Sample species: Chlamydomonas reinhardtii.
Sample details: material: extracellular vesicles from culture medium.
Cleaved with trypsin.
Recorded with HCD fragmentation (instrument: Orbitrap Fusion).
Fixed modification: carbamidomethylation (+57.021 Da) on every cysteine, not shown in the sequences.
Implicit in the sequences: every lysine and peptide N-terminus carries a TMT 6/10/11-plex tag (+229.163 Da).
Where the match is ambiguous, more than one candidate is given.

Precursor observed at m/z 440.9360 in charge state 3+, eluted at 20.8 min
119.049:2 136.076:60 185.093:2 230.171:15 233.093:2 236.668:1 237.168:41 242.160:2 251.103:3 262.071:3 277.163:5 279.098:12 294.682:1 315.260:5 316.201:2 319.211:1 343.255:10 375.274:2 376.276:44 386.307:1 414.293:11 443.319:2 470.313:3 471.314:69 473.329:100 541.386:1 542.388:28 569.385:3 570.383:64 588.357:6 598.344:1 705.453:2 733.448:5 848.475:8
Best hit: LAGVYDPK - 0.99
Mods: only the fixed ones | Elemental formula: C56[13C]8H103N11[15N]2O16 | Monoisotopic mass: 1319.7855 Da | Backbone bonds with an ion: 7 of 7 | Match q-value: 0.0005 | Protein: malate dehydrogenase (MDH2, P93106) | Taxon: Chlamydomonas reinhardtii | Residues whose order the peaks leave open: none
Assigned peaks:
119.049 2 none
136.076 60 imm. Y
185.093 2 none
230.171 15 cleaved tag
233.093 2 none
236.668 1 none
237.168 41 y2²⁺
242.160 2 none
251.103 3 int YD-CO
262.071 3 none
277.163 5 none
279.098 12 int YD
294.682 1 y3²⁺
315.260 5 a1
316.201 2 none
319.211 1 none
343.255 10 b1
375.274 2 none
376.276 44 y1
386.307 1 none
414.293 11 b2
443.319 2 a3
470.313 3 none
471.314 69 b3
473.329 100 y2
541.386 1 none
542.388 28 a4
569.385 3 none
570.383 64 b4
588.357 6 y3
598.344 1 none
705.453 2 a5
733.448 5 b5
848.475 8 b6